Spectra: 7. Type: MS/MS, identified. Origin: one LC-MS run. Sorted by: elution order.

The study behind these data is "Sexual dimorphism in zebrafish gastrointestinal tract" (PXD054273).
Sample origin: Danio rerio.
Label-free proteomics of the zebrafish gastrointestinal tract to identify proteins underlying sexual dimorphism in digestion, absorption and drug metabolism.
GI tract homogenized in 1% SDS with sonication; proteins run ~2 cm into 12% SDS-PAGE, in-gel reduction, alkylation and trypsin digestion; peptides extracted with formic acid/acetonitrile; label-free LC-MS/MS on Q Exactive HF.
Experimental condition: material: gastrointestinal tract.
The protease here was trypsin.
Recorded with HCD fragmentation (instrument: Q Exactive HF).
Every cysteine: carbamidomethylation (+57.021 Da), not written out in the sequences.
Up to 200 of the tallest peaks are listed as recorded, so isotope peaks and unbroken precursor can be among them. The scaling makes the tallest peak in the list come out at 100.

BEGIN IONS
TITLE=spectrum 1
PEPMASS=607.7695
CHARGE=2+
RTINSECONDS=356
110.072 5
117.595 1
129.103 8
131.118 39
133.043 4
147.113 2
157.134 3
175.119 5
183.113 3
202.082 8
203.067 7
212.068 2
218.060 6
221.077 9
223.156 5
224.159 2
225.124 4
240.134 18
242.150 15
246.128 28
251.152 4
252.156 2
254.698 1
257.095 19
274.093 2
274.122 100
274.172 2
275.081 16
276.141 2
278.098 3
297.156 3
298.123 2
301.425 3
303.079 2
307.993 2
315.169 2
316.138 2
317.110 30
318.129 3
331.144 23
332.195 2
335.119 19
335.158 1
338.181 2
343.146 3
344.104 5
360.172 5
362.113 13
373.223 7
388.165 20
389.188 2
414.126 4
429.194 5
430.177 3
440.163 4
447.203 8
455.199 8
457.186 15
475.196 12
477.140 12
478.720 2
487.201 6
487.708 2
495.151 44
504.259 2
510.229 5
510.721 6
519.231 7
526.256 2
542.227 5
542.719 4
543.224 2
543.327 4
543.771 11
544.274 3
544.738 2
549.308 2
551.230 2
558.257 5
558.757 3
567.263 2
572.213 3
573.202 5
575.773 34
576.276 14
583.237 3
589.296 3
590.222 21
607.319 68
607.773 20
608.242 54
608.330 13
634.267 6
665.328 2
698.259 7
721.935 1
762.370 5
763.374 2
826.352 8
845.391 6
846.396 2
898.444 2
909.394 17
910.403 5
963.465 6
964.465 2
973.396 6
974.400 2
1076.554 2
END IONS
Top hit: LQM(ox)KDM(ox)TCR (0.90)
Marked peaks: 133.043 is imm C(cam) | 175.119 is y1 | 225.124 is b2-NH3 | 242.150 is b2 | 318.129 is y2-NH3 | 389.188 is b3 | 455.199 is y7-CH4SO++ | 487.201 is y7++ | 519.231 is y8-CH4SO++ | 542.227 is y8-H2O++ | 542.719 is y8-NH3++ | 543.224 is y8-NH3++ isotope | 551.230 is y8++ | 575.773 is prec-CH4SO++ | 576.276 is prec-CH4SO++ isotope | 583.237 is y4 | 607.773 is prec++ | 634.267 is y5-CH4SO | 698.259 is y5 | 826.352 is y6 | 909.394 is y7-CH4SO | 910.403 is y7-CH4SO isotope | 973.396 is y7 | 974.400 is y7 isotope

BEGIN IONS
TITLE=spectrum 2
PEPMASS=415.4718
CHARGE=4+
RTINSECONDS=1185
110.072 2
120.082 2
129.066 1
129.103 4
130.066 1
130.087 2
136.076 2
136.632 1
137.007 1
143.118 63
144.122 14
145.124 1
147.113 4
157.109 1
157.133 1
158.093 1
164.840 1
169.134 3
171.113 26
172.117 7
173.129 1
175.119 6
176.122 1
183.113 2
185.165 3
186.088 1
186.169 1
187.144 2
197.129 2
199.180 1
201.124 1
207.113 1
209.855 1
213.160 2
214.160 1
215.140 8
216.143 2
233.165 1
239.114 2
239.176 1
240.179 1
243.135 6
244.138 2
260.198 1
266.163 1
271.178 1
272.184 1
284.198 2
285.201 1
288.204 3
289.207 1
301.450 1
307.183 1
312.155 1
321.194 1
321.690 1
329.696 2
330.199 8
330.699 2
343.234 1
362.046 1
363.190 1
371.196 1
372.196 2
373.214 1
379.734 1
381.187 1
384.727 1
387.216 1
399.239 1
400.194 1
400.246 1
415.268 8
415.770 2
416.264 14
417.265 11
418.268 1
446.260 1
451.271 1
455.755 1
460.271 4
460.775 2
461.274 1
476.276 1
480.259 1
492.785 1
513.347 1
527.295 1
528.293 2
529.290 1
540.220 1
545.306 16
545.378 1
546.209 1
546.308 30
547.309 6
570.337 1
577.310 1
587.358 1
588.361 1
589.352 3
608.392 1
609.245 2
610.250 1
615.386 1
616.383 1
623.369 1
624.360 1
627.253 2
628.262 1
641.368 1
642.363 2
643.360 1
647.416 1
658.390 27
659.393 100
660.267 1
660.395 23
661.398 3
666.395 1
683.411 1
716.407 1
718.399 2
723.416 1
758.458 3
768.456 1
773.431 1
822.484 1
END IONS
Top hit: HTWDSLPVDHKPVK (0.90)
Marked peaks: 110.072 is imm H | 129.103 is y1-H2O | 130.087 is y1-NH3 | 147.113 is y1 | 239.114 is b2 | 307.183 is y8+++ | 343.234 is y3 | 451.271 is y8-H2O++ | 460.271 is y8++ | 460.775 is y8++ isotope | 461.274 is y8++ 2nd isotope | 540.220 is b4 | 608.392 is y5 | 609.245 is b5-H2O | 610.250 is b5-H2O isotope | 627.253 is b5 | 628.262 is b5 isotope | 723.416 is y6 | 822.484 is y7

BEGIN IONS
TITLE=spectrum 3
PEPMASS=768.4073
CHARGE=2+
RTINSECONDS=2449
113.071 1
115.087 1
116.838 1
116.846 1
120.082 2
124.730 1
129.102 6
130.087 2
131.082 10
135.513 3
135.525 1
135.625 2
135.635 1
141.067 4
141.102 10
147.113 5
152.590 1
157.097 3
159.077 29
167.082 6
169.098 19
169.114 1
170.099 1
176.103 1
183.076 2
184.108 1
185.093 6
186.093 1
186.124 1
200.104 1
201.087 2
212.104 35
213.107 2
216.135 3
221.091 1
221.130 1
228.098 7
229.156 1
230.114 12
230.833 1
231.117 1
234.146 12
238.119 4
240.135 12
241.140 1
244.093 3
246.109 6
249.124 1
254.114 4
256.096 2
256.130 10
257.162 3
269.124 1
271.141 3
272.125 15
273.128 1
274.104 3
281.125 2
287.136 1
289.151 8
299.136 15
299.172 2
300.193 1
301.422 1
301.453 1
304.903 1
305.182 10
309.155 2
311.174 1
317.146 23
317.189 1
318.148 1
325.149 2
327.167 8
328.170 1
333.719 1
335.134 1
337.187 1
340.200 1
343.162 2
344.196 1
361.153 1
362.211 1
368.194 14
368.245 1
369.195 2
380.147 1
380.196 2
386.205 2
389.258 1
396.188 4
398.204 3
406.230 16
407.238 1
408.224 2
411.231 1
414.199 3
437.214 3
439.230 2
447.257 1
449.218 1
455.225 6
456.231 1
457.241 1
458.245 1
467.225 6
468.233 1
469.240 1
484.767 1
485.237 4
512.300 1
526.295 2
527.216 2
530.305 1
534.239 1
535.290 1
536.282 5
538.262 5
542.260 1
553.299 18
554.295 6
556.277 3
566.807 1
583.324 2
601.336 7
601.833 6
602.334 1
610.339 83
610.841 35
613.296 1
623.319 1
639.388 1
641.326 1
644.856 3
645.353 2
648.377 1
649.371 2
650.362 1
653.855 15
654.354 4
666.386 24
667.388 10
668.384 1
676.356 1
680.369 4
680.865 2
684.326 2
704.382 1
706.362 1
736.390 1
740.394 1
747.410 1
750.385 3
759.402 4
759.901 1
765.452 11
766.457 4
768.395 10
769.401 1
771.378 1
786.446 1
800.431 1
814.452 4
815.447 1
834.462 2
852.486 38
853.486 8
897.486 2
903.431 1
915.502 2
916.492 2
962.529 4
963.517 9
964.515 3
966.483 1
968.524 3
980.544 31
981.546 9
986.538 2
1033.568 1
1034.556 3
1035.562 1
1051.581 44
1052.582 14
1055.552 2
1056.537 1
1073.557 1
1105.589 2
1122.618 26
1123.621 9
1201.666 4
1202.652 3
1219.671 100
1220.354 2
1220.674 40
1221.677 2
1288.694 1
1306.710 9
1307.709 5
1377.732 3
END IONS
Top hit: ASASPAAQSVLFTASK (0.99)
Marked peaks: 120.082 is imm F | 129.102 is y1-H2O | 130.087 is y1-NH3 | 131.082 is a2 | 141.067 is b2-H2O | 141.102 is int PA-CO | 147.113 is y1 | 157.097 is int SP-CO | 159.077 is b2 | 167.082 is int SP-H2O | 169.098 is int PA | 185.093 is int SP | 200.104 is int AQ | 212.104 is b3-H2O | 213.107 is b3-H2O isotope | 216.135 is y2-H2O | 221.130 is int FT-CO | 228.098 is int SAS-H2O | 230.114 is b3 | 231.117 is b3 isotope | 234.146 is y2 | 238.119 is int ASP-H2O | 240.135 is int PAA | 241.140 is int PAA isotope | 246.109 is int SAS | 249.124 is int FT | 256.130 is int ASP | 269.124 is int AQS-H2O | 271.141 is int AAQ | 287.136 is int AQS | 289.151 is a4 | 299.136 is b4-H2O | 300.193 is int SVL | 305.182 is y3 | 317.146 is b4 | 318.148 is b4 isotope | 327.167 is int ASPA | 328.170 is int ASPA isotope | 343.162 is int SASP | 344.196 is int LFT-H2O | 362.211 is int LFT | 368.194 is int PAAQ | 369.195 is int PAAQ isotope | 386.205 is a5 | 396.188 is b5-H2O | 406.230 is y4 | 414.199 is b5 | 455.225 is int PAAQS | 456.231 is int PAAQS isotope | 457.241 is a6 | 458.245 is a6 isotope | 467.225 is b6-H2O | 485.237 is b6 | 526.295 is y10++ | 535.290 is y5-H2O | 538.262 is b7-H2O | 553.299 is y5 | 554.295 is int PAAQSV | 556.277 is b7 | 601.336 is y12-H2O++ | 601.833 is y12-H2O++ isotope | 602.334 is y12-H2O++ 2nd isotope | 610.339 is y12++ | 610.841 is y12++ isotope | 644.856 is y13-H2O++ | 645.353 is y13-H2O++ isotope | 648.377 is y6-H2O | 653.855 is y13++ | 654.354 is y13++ isotope | 666.386 is y6 | 667.388 is y6 isotope | 680.369 is y14-H2O++ | 680.865 is y14-H2O++ isotope | 684.326 is b8 | 759.402 is prec-H2O++ | 759.901 is prec-H2O++ isotope | 765.452 is y7 | 766.457 is y7 isotope | 852.486 is y8 | 853.486 is y8 isotope | 962.529 is y9-H2O | 963.517 is y9-NH3 | 964.515 is y9-NH3 isotope | 966.483 is b11-NH3 | 980.544 is y9 | 981.546 is y9 isotope | 1033.568 is y10-H2O | 1034.556 is y10-NH3 | 1035.562 is y10-NH3 isotope | 1051.581 is y10 | 1052.582 is y10 isotope | 1105.589 is y11-NH3 | 1122.618 is y11 | 1123.621 is y11 isotope | 1201.666 is y12-H2O | 1202.652 is y12-NH3 | 1219.671 is y12 | 1220.674 is y12 isotope | 1221.677 is y12 2nd isotope | 1288.694 is y13-H2O | 1306.710 is y13 | 1307.709 is y13 isotope | 1377.732 is y14

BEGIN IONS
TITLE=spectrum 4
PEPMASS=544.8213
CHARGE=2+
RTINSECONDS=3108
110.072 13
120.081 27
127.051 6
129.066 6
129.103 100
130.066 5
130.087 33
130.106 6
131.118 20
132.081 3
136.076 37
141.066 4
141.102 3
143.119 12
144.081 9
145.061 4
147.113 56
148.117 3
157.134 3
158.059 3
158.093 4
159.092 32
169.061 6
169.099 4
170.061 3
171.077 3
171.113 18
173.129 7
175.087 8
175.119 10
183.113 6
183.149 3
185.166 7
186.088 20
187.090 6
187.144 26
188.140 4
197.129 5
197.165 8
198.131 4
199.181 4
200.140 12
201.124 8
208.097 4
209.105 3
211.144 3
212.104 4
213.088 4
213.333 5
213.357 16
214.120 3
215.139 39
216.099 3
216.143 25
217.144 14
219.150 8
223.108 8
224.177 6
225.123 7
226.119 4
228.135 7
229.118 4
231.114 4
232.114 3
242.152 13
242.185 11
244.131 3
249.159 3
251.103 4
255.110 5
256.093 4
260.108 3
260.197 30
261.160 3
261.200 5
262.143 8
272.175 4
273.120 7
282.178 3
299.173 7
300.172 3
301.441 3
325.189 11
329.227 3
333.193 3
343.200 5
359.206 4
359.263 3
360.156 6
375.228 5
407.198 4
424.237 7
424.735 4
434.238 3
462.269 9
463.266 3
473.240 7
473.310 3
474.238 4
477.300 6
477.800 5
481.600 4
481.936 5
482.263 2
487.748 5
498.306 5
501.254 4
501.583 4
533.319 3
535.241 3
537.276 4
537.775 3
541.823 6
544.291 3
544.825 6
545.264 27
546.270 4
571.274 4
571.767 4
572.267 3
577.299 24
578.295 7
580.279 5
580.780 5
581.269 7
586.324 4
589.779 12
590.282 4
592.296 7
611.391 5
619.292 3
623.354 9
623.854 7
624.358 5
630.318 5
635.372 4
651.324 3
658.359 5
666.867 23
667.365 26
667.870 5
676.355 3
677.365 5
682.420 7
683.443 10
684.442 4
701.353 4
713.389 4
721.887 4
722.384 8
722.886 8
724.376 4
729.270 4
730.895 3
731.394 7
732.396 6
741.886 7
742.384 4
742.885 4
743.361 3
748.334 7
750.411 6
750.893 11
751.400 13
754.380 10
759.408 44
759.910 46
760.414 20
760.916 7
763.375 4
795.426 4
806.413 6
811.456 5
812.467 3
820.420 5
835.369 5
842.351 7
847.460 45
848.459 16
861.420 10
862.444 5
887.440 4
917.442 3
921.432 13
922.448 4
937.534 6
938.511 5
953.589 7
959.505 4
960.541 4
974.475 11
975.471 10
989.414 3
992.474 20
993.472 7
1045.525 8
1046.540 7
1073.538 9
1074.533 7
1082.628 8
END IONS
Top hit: KLPDFLIDK (0.98)
Marked peaks: 120.081 is imm F | 129.103 is y1-H2O | 130.087 is y1-NH3 | 130.106 is y1-H2O isotope | 147.113 is y1 | 148.117 is y1 isotope | 224.177 is b2-H2O | 242.185 is b2 | 244.131 is y2-H2O | 262.143 is y2 | 375.228 is y3 | 424.237 is y7++ | 424.735 is y7++ isotope | 463.266 is b8-NH3++ | 544.825 is prec++ | 635.372 is y5 | 750.411 is y6 | 847.460 is y7 | 848.459 is y7 isotope | 960.541 is y8
Probable second peptide in the scan: LQTIWADEDKTWK (3+), giving 242.152 is b2 | 333.193 is y2 | 343.200 is b3 | 677.365 is y5 | 806.413 is y6 | 921.432 is y7 | 992.474 is y8

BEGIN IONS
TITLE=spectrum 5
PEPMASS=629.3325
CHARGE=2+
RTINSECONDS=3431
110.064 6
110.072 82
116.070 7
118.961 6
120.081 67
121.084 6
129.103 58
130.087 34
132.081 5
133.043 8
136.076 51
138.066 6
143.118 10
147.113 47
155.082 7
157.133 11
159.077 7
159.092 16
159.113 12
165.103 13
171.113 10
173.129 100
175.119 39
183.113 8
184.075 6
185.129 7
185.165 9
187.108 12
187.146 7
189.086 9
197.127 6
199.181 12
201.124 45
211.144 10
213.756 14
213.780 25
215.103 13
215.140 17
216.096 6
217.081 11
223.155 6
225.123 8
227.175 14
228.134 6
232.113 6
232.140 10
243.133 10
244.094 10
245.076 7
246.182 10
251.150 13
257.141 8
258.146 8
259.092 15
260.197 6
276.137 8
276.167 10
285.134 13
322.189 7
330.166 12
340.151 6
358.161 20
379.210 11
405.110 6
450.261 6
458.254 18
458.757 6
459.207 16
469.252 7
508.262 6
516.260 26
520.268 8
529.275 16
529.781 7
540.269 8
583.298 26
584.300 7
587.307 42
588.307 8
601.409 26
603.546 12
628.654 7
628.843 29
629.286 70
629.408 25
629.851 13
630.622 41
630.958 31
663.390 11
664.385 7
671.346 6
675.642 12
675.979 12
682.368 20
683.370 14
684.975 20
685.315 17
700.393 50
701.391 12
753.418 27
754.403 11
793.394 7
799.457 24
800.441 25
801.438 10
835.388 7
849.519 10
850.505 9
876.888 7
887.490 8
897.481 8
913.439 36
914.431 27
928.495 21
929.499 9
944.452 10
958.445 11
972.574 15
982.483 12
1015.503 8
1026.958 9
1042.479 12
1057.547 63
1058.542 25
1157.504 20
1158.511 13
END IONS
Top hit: TVEEVIAHFGR (0.99)
Marked peaks: 110.072 is imm H | 120.081 is imm F | 121.084 is imm F isotope | 173.129 is a2 | 175.119 is y1 | 183.113 is b2-H2O | 201.124 is b2 | 232.140 is y2 | 322.189 is int IAH | 330.166 is b3 | 340.151 is int VEE-H2O | 358.161 is int VEE | 379.210 is y3 | 459.207 is b4 | 520.268 is y9-H2O++ | 529.275 is y9++ | 529.781 is y9++ isotope | 540.269 is b5-H2O | 587.307 is y5 | 588.307 is y5 isotope | 700.393 is y6 | 701.391 is y6 isotope | 799.457 is y7 | 928.495 is y8 | 929.499 is y8 isotope | 1057.547 is y9 | 1058.542 is y9 isotope

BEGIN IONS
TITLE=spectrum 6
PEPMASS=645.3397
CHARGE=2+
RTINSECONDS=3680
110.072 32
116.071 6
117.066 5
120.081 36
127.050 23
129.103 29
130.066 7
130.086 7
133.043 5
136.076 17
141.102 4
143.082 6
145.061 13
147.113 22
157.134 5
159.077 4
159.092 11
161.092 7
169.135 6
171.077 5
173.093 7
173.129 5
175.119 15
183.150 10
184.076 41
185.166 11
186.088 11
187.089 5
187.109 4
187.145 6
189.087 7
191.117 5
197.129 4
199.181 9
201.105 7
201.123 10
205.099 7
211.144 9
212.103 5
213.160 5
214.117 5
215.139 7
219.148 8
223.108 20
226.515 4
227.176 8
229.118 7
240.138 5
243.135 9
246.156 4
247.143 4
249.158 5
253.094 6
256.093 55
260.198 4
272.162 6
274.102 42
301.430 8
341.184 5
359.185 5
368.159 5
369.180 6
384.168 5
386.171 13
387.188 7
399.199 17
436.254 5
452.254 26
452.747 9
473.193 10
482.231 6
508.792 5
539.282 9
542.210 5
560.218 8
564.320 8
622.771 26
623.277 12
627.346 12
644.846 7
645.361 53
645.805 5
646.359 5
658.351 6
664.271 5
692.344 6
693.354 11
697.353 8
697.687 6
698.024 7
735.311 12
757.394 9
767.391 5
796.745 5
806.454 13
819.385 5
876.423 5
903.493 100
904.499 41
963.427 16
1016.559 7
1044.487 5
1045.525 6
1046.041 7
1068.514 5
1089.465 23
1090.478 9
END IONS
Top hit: GSELPLEQAFAK (0.99)
Marked peaks: 117.066 is a2 | 120.081 is imm F | 127.050 is b2-H2O | 129.103 is y1-H2O | 130.086 is y1-NH3 | 145.061 is b2 | 147.113 is y1 | 201.123 is y2-NH3 | 256.093 is b3-H2O | 274.102 is b3 | 369.180 is b4-H2O | 387.188 is b4 | 436.254 is y4 | 452.254 is y8++ | 508.792 is y9++ | 539.282 is int PLEQA | 564.320 is y5 | 693.354 is y6 | 806.454 is y7 | 903.493 is y8 | 904.499 is y8 isotope | 1016.559 is y9

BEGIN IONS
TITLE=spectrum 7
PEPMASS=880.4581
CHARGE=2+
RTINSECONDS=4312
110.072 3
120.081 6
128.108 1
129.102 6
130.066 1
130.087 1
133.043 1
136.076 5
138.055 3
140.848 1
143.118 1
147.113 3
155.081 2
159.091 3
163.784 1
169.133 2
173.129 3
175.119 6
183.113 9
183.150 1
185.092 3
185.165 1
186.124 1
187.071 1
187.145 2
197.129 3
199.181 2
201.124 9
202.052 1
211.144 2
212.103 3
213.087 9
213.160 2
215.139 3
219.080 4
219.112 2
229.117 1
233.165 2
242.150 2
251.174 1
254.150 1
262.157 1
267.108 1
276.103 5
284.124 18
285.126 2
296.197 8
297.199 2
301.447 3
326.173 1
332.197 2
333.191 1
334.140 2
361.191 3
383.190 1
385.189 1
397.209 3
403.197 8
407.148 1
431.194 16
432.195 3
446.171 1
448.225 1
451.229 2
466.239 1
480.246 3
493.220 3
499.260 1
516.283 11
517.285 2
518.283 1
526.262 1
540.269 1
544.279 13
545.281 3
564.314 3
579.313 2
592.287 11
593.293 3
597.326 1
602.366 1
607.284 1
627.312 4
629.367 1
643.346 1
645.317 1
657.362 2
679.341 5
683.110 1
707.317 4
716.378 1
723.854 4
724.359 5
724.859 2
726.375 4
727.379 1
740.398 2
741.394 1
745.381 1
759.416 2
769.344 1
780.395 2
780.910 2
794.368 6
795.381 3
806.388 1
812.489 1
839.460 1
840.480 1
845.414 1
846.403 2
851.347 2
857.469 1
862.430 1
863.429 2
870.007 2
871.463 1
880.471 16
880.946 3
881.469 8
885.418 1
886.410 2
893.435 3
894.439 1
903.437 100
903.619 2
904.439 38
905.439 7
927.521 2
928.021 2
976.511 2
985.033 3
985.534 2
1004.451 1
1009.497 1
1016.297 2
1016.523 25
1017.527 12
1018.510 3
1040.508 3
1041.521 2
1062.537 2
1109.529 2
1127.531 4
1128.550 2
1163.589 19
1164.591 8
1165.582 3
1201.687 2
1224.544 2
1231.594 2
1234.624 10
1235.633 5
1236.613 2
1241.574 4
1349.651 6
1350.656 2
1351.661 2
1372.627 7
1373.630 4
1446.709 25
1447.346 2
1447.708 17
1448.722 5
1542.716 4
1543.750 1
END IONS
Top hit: VTLPDAFLPVDVCSAR (0.99)
Marked peaks: 120.081 is imm F | 133.043 is imm C(cam) | 169.133 is int PV-CO | 173.129 is a2 | 175.119 is y1 | 183.113 is b2-H2O | 183.150 is int LP-CO | 185.092 is int PD-CO | 187.071 is int DA | 187.145 is int TL-CO | 197.129 is int PV | 201.124 is b2 | 211.144 is int LP | 213.087 is int PD | 215.139 is int TL | 219.112 is int AF | 284.124 is int PDA | 285.126 is int PDA isotope | 296.197 is b3-H2O | 297.199 is b3-H2O isotope | 326.173 is int LPD | 332.197 is int AFL | 333.191 is y3 | 334.140 is int DAF | 397.209 is int LPDA | 431.194 is int PDAF | 432.195 is int PDAF isotope | 493.220 is y4 | 544.279 is int PDAFL | 545.281 is int PDAFL isotope | 579.313 is b6-H2O | 592.287 is y5 | 593.293 is y5 isotope | 597.326 is b6 | 707.317 is y6 | 723.854 is y13++ | 724.359 is y13++ isotope | 724.859 is y13++ 2nd isotope | 726.375 is b7-H2O | 727.379 is b7-H2O isotope | 780.395 is y14++ | 806.388 is y7 | 839.460 is b8-H2O | 857.469 is b8 | 871.463 is prec-H2O++ | 885.418 is y8-H2O | 886.410 is y8-NH3 | 903.437 is y8 | 904.439 is y8 isotope | 905.439 is y8 2nd isotope | 1016.523 is y9 | 1017.527 is y9 isotope | 1163.589 is y10 | 1164.591 is y10 isotope | 1234.624 is y11 | 1235.633 is y11 isotope | 1349.651 is y12 | 1350.656 is y12 isotope | 1351.661 is y12 2nd isotope | 1446.709 is y13 | 1447.708 is y13 isotope | 1448.722 is y13 2nd isotope